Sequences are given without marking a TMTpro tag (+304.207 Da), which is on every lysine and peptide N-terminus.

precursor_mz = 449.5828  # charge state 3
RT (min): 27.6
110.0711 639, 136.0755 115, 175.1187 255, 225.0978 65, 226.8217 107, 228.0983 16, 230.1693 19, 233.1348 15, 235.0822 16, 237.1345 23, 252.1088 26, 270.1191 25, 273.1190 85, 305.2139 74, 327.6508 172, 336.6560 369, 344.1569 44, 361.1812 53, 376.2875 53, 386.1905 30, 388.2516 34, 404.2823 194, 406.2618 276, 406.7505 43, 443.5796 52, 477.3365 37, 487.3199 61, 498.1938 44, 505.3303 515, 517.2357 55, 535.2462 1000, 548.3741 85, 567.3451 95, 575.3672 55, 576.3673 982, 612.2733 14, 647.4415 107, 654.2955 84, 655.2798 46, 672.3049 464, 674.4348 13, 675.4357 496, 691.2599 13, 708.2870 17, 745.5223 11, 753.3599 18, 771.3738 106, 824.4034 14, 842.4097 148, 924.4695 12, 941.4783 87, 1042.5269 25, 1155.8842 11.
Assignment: TVAVHSSADR
Conf.: 99%
Mods: only the fixed ones; Molecular formula: C50[13C]7H96N16[15N]2O19; Calculated mass: 1345.7275 Da; Precursor mass error: -0.7 ppm; Intensity explained: 87%; Bonds covered: 7 of 9; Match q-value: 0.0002
What each peak is:
110.0711  imm H
175.1187  y1
225.0978  HS internal
237.1345  VH internal
273.1190  y2-NH3
305.2139  whole tag
327.6508  y6-H2O++
336.6560  y6++
344.1569  y3-NH3
361.1812  y3
386.1905  y7++
406.2618  b1
406.7505  b5++
443.5796  prec-H2O+++
477.3365  a2
487.3199  b2-H2O
505.3303  b2
517.2357  y5-H2O
535.2462  y5
548.3741  a3
576.3673  b3
647.4415  a4
654.2955  y6-H2O
655.2798  y6-NH3
672.3049  y6
675.4357  b4
753.3599  y7-H2O
771.3738  y7
824.4034  y8-H2O
842.4097  y8
941.4783  y9

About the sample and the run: enzyme=trypsin. The instrument in this experiment was Orbitrap Fusion Lumos.